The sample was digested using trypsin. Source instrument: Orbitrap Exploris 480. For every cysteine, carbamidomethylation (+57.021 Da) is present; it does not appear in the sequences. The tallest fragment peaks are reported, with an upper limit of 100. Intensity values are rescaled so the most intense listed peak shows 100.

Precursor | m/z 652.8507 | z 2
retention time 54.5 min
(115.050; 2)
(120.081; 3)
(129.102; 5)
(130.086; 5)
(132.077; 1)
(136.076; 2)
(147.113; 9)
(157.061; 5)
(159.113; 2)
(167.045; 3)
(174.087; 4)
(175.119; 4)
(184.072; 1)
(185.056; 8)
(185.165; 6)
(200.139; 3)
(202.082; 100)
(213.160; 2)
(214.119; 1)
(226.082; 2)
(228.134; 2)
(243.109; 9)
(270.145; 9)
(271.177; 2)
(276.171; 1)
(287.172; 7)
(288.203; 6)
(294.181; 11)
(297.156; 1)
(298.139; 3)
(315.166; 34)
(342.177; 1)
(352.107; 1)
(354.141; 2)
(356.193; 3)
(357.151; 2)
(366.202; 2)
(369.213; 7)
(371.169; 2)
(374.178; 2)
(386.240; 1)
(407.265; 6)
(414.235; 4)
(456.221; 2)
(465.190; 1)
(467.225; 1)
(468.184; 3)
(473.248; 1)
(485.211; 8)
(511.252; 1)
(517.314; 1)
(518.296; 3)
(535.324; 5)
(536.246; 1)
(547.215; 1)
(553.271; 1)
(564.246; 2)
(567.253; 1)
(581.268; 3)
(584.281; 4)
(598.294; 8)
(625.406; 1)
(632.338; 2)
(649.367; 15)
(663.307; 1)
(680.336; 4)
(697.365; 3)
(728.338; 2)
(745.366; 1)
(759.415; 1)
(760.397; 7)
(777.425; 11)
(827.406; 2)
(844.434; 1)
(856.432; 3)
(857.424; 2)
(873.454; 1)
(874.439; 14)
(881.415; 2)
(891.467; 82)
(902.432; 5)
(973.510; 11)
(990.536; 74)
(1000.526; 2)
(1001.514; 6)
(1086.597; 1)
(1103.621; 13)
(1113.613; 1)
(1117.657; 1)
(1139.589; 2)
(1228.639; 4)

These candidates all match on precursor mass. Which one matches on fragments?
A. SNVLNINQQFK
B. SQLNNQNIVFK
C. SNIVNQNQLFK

C
Matched b and y ions: 7 for A, 2 for B and 12 for C.

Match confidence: very high
What each peak is: 202.082 (b2+), 891.467 (y7+), 990.536 (y8+), 315.166 (b3+), 649.367 (y5+), 874.439 (y7-NH3+), 1103.621 (y9+), 777.425 (y6+), 294.181 (y2+), 973.510 (y8-NH3+), 147.113 (y1+), 243.109 (NQ internal), 485.211 (NQNQ internal), 185.056 (b2-NH3+), 760.397 (y6-NH3+), 287.172 (a3+), 407.265 (y3+), 185.165 (IV-CO internal), 535.324 (y4+), 129.102 (y1-H2O+), 130.086 (y1-NH3+), 174.087 (a2+), 414.235 (b4+), 356.193 (NQL internal), 518.296 (y4-NH3+), 200.139 (NI-CO internal), 120.081 (Imm-F), 298.139 (b3-NH3+), 371.169 (QNQ internal), 357.151 (NQN internal), 213.160 (IV internal), 456.221 (VNQN internal), 228.134 (NI internal), 881.415 (b8-NH3+), 632.338 (y5-NH3+), 184.072 (b2-H2O+), 517.314 (y4-H2O+), 297.156 (b3-H2O+), 342.177 (VNQ internal), 276.171 (y2-H2O+), 214.119 (VN internal), 511.252 (b5-NH3+), 386.240 (a4+), 1086.597 (y9-NH3+)